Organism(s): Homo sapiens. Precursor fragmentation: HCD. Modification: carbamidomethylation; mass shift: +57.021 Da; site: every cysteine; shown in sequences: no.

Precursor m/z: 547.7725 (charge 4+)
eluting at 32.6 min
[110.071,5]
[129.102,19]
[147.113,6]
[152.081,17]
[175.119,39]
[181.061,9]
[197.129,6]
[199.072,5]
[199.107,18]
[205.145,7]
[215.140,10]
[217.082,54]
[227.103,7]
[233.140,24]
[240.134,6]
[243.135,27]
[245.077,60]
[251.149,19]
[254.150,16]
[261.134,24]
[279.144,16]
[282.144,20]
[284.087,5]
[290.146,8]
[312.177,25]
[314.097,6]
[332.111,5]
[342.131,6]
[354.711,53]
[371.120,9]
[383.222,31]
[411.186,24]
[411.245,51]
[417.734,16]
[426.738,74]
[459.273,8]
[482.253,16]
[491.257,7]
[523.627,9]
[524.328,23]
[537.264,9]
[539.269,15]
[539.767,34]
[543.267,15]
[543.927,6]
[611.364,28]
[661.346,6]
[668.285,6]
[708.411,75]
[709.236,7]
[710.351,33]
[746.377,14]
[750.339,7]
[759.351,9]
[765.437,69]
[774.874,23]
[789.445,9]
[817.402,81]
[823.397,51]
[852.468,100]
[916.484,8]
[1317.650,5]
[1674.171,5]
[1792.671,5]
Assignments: {"708.411": "y6", "765.437": "y7", "354.711": "y6++", "411.245": "y3", "175.119": "y1", "383.222": "y7++", "611.364": "y5", "312.177": "y2", "524.328": "y4", "543.267": "precursor-H2O++++", "342.131": "b2-H2O", "668.285": "b10-NH3++", "110.071": "Imm-H"}
Sequence: (ac)-MWISKQEYDEAGPSIVHR
Estimated confidence: 0.90
Calculated monoisotopic mass: 2187.0419 Da; Mass error: +8.7 ppm; Share of listed intensity explained: 30%